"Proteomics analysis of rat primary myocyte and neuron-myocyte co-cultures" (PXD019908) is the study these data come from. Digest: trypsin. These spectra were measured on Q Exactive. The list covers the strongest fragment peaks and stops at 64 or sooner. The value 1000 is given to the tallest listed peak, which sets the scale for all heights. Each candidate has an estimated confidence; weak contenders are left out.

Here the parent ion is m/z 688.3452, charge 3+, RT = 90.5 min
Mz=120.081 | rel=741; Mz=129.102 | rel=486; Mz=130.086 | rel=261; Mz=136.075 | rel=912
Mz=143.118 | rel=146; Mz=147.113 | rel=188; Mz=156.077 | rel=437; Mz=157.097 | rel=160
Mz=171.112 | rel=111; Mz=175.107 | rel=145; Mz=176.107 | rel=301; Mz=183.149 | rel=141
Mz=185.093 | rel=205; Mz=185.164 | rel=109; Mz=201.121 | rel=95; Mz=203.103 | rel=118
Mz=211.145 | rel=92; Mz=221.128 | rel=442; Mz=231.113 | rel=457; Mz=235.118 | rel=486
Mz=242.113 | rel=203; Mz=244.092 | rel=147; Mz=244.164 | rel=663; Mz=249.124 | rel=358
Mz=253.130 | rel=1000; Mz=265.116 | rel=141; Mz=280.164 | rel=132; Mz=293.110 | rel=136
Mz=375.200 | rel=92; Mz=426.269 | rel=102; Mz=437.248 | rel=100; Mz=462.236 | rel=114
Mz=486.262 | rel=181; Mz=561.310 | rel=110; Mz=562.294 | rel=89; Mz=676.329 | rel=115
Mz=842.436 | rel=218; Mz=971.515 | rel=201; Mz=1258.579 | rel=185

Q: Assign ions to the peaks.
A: y1 +K = 147.113; y2 +P = 244.164; y3 +M = 375.200; y4 +S = 462.236; y5 +V = 561.310; y6 +D = 676.329; y12 = 1258.579; y16++ = 842.436; b2 +FT = 249.124; y1-H2O = 129.102; y1-NH3 = 130.086; b2-H2O = 231.113; a2 = 221.128; int. GEG = 244.092; int. PSLK = 426.269; imm F = 120.081

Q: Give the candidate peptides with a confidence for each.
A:
#1 FTMPSLKGEGPELDVSMPK	99%

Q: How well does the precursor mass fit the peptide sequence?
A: Referenced to the computed m/z of 688.3444, the error is +1.1 ppm.

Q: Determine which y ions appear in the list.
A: y1, y2, y3, y4, y5, y6, y12 and y16.